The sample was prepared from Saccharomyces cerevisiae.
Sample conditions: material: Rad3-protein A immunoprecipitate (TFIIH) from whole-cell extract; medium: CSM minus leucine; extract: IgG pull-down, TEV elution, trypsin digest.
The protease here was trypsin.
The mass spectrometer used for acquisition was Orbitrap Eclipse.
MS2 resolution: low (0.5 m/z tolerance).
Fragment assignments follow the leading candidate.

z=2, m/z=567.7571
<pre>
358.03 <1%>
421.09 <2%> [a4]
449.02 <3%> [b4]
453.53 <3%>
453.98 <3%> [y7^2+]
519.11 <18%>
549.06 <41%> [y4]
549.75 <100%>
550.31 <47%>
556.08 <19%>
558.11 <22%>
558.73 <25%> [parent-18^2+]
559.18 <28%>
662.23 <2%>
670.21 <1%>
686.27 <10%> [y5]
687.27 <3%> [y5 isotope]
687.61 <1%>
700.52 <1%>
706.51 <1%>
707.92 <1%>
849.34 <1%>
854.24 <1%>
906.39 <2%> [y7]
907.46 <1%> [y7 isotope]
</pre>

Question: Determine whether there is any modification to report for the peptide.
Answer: No reportable modification.

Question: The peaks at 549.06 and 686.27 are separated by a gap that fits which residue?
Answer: The peaks are 137.21 apart, matching histidine (H) with residue mass 137.06.

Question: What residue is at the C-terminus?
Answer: R, that is, arginine.

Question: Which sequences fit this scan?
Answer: NNGYHPYNR 95%

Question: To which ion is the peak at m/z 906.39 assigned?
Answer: m/z: 906.39 | Ion: y7 | Description: the last 7 residues (GYHPYNR), charge 1+